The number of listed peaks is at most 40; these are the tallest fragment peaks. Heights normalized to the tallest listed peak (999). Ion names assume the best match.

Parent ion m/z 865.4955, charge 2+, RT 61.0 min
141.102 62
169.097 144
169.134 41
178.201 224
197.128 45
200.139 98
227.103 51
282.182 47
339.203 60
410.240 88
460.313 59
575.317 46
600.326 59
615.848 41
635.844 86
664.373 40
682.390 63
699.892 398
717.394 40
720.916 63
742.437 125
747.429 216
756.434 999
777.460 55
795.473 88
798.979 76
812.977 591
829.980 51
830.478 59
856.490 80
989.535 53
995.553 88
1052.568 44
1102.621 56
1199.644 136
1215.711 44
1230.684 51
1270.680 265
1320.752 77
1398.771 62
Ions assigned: 460.313 = y4; 1320.752 = y13; 829.980 = y16^2; 169.097 = b2; 282.182 = b3; 410.240 = b4; 682.390 = b7; 795.473 = b8; 995.553 = b10; 1052.568 = b11; 1199.644 = b12; 600.326 = b12^2; 1270.680 = b13; 635.844 = b13^2; 1398.771 = b14; 699.892 = b14^2; 756.434 = b15^2; 812.977 = b16^2; 664.373 = b7-H2O; 777.460 = b8-H2O; 747.429 = b15-H2O^2; 141.102 = a2; 856.490 = parent-H2O^2; 200.139 = int(AK); 339.203 = int(PLQ); 830.478 = y16^2 M+1
First choice: APLQGSKIAEGFAKIIS, 99%
PTMs: none; Mass error: -0.6 ppm; Intensity explained: 81%; Protein match: Uncharacterized protein (LOC112291799, A0A2K1JIX3); Taxon: Physcomitrium patens; Order taken from the database: G5-K7, A9-E10

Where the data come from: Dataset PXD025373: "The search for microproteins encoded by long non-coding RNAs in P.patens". Material from Physcomitrium patens was analysed. Sample details: material: gametophore; extract: endogenous peptides. These peptides were analyzed without prior protease digestion. MS2 spectra: HCD, acquired on Q Exactive HF.